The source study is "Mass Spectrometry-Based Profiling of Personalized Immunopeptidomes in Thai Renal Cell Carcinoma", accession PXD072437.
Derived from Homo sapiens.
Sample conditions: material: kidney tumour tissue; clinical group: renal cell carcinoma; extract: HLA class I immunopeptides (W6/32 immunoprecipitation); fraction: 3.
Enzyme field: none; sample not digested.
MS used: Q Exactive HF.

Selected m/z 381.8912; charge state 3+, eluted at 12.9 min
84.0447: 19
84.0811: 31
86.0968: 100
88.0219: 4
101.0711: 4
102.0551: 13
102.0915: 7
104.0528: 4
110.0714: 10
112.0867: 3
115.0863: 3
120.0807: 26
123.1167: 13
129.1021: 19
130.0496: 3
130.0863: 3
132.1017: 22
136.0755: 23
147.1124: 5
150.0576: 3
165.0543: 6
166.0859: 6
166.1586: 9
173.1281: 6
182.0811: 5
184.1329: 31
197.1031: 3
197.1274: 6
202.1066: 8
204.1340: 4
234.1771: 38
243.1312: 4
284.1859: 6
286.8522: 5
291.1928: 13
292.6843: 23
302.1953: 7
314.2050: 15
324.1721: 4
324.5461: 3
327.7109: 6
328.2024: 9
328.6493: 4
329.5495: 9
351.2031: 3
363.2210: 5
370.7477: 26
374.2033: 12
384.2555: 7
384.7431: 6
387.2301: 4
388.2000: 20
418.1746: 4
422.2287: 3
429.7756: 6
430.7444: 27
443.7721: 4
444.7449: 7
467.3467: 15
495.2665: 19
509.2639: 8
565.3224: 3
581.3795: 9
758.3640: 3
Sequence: TVLGGRALSNR (prob. 45%)
Precursor neutral mass: 1142.652 Da
Fragment annotation:
84.0447: 19 unassigned
84.0811: 31 unassigned
86.0968: 100 imm L/I
88.0219: 4 unassigned
101.0711: 4 unassigned
102.0551: 13 unassigned
102.0915: 7 unassigned
104.0528: 4 unassigned
110.0714: 10 unassigned
112.0867: 3 unassigned
115.0863: 3 unassigned
120.0807: 26 unassigned
123.1167: 13 unassigned
129.1021: 19 unassigned
130.0496: 3 unassigned
130.0863: 3 unassigned
132.1017: 22 unassigned
136.0755: 23 unassigned
147.1124: 5 unassigned
150.0576: 3 unassigned
165.0543: 6 unassigned
166.0859: 6 unassigned
166.1586: 9 unassigned
173.1281: 6 a2
182.0811: 5 unassigned
184.1329: 31 unassigned
197.1031: 3 unassigned
197.1274: 6 unassigned
202.1066: 8 unassigned
204.1340: 4 unassigned
234.1771: 38 unassigned
243.1312: 4 unassigned
284.1859: 6 unassigned
286.8522: 5 unassigned
291.1928: 13 unassigned
292.6843: 23 b6^2+
302.1953: 7 unassigned
314.2050: 15 b3
324.1721: 4 unassigned
324.5461: 3 unassigned
327.7109: 6 unassigned
328.2024: 9 b7^2+
328.6493: 4 unassigned
329.5495: 9 unassigned
351.2031: 3 unassigned
363.2210: 5 unassigned
370.7477: 26 unassigned
374.2033: 12 unassigned
384.2555: 7 unassigned
384.7431: 6 b8^2+
387.2301: 4 y7^2+
388.2000: 20 unassigned
418.1746: 4 unassigned
422.2287: 3 unassigned
429.7756: 6 unassigned
430.7444: 27 unassigned
443.7721: 4 unassigned
444.7449: 7 unassigned
467.3467: 15 unassigned
495.2665: 19 unassigned
509.2639: 8 unassigned
565.3224: 3 unassigned
581.3795: 9 unassigned
758.3640: 3 unassigned